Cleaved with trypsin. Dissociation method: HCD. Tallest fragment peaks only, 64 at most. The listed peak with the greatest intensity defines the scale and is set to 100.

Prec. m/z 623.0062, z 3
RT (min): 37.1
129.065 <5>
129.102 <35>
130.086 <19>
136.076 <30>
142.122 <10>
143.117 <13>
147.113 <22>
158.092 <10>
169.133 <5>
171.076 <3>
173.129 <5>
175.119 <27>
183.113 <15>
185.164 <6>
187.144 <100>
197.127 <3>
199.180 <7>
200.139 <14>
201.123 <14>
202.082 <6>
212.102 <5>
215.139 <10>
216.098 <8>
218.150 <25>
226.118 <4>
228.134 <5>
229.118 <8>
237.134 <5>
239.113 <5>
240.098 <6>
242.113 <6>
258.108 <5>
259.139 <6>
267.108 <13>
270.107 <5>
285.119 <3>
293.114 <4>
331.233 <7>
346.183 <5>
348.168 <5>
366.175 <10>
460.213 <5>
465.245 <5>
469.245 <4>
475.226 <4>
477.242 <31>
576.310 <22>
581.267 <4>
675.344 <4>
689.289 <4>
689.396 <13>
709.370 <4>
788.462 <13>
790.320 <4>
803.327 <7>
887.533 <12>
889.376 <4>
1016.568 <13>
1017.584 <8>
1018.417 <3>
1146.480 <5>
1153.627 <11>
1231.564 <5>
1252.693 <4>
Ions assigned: 175.119 [y1], 477.242 [y5], 576.310 [y6], 689.396 [y7], 788.462 [y8], 887.533 [y9], 1016.568 [y10], 1153.627 [y11], 1252.693 [y12], 229.118 [b2], 158.092 [y1-NH3], 259.139 [y2-NH3], 460.213 [y5-NH3], 469.245 [b4-H2O], 201.123 [a2], 202.082 [int(GGS)], 348.168 [int(VHE-H2O)], 366.175 [int(VHE)], 465.245 [int(VHEV)]
Interpretation: IDK[Carbamyl]SQVHEVVLVGGSTR (prob. 85%); or something unlisted (prob. 15%)
PTMs: carbamylation on K3
Molecular formula: C79H135N25O27
Precursor mass error: +0.5 ppm
Explained intensity: 32%
Bond coverage: 10 of 16
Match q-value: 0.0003
Observed mass: 1865.997 Da
Stretches of unproven order: I1-D2, K3-Q5, G13-T16